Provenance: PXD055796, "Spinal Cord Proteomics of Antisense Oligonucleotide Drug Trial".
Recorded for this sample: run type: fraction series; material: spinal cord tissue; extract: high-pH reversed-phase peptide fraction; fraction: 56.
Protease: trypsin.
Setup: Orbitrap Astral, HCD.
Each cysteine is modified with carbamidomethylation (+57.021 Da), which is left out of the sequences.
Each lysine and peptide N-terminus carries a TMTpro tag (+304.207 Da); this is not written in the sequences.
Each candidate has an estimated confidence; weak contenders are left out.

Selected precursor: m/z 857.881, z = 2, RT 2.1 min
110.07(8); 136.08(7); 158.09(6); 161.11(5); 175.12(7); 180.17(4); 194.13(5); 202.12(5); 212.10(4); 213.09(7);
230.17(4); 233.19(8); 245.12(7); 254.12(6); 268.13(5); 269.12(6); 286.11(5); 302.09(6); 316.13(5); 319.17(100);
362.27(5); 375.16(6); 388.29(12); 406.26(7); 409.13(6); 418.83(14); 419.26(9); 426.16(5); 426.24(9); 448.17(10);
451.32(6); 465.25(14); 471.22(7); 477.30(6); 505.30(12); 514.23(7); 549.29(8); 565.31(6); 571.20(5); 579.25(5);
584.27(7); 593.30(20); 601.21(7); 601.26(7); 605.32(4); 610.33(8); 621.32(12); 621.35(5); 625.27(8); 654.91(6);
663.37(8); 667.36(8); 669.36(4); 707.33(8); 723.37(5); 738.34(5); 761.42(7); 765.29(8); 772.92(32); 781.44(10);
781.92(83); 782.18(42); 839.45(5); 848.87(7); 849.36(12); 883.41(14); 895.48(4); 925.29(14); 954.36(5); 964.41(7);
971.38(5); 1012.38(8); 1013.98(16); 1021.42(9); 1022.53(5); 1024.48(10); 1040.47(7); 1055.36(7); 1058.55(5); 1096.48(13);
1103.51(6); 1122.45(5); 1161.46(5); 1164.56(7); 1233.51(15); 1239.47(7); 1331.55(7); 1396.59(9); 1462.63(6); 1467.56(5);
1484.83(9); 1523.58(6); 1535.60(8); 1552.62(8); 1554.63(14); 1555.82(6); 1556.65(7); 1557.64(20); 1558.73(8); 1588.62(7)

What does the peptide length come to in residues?
A total of 12 residues.

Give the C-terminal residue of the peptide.
Arginine [R].

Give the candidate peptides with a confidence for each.
CQTGCWSPDGSR
Confidence in the match: 0.99
Next best: none found

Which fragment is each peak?
175.12 y(1) | 319.17 y(3) | 964.41 y(8) | 1021.42 y(9) | 1122.45 y(10) | 465.25 b(1) | 593.30 b(2) | 1396.59 b(9) | 158.09 y(1)-NH3 | 245.12 y(2)-NH3 | 514.23 y(5)-NH3 | 601.26 y(6)-NH3 | 1233.51 y(11)-NH3 | 565.31 a(2) | 848.87 parent-H2O++ | 849.36 parent-NH3++